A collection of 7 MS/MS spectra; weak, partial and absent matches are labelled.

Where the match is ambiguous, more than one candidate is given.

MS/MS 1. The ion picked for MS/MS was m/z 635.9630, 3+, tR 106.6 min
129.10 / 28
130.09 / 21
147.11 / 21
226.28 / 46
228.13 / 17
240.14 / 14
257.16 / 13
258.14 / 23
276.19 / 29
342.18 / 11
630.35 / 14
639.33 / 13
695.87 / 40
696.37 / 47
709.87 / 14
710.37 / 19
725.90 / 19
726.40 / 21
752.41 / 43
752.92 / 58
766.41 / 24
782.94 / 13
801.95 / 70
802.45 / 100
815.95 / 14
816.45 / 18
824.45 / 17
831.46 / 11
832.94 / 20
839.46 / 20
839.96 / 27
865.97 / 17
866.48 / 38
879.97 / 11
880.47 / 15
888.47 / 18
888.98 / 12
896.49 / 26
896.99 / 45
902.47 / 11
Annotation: no ion series assigned
Top hit: unidentified

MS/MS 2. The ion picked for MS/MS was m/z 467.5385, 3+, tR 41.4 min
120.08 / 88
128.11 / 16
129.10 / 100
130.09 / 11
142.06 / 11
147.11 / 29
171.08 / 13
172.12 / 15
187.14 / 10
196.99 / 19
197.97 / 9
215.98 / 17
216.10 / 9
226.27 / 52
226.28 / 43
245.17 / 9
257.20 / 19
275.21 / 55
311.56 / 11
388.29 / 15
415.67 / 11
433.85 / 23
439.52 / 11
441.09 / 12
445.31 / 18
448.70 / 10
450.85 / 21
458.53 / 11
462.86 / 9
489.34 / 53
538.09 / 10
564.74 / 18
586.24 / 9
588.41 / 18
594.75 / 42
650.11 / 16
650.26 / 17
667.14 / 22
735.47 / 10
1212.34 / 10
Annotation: no ion series assigned
Top hit: no peptide assigned

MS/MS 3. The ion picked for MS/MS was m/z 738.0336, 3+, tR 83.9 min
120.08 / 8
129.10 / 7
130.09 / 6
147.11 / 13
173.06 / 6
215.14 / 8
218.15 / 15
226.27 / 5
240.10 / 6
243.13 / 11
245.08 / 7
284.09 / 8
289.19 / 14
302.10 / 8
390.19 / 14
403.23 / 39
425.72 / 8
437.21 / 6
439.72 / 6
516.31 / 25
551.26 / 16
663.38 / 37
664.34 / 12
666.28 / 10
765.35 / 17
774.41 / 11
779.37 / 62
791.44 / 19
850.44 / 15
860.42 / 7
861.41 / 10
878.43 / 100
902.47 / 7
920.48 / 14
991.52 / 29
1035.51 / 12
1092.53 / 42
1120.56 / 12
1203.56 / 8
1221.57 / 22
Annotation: no ion series assigned
Top hit: no peptide assigned

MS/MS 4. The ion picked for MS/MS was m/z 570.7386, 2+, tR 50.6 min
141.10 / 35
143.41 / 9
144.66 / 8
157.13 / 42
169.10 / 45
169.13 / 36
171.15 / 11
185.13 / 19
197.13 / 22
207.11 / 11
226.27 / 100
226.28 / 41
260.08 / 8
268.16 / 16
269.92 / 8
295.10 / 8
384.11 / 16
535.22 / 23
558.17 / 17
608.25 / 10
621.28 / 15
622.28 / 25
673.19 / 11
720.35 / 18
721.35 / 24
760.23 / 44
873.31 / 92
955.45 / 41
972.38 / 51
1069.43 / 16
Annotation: no ion series assigned
Top hit: none found

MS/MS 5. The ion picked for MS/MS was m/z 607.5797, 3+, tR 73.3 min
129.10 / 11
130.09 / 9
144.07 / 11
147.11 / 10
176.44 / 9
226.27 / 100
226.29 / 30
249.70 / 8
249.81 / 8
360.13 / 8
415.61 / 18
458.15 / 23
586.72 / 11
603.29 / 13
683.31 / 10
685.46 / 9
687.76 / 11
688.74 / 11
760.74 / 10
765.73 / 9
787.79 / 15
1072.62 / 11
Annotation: no ion series assigned
Top hit: no peptide assigned

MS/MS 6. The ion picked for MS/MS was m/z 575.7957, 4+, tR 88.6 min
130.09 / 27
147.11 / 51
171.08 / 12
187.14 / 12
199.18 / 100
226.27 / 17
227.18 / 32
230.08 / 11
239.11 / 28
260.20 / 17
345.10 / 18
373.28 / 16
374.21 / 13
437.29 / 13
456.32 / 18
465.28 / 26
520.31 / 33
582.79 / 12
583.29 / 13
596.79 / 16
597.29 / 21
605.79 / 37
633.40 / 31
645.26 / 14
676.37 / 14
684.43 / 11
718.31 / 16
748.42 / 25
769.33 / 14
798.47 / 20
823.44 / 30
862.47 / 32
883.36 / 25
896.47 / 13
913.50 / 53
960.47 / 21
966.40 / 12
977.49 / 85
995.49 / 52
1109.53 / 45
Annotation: no ion series assigned
Top hit: not identified

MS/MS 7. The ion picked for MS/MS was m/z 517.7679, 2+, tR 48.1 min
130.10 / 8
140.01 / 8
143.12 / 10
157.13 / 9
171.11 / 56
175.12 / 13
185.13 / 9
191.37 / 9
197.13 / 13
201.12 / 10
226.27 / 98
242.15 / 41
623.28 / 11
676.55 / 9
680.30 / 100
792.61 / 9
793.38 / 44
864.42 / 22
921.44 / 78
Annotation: {"175.12": "y1 +R", "793.38": "y7", "864.42": "y8 +A", "921.44": "y9 +G", "171.11": "b2 +LG", "242.15": "b3 +A", "143.12": "a2"}
Top hit: LGAAASEM[Oxidation]LR
P(correct): 85%
Could also be: another sequence or form (15%)

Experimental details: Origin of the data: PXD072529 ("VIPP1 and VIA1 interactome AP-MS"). Organisms in this study: Synechocystis sp. PCC 6803 and Chlamydomonas reinhardtii. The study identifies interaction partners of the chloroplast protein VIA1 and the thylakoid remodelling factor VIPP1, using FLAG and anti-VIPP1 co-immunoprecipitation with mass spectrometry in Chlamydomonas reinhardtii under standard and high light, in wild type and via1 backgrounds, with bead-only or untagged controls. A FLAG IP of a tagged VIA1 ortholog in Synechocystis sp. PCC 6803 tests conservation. Enzymatic digestion was performed using trypsin. Fragmentation by HCD.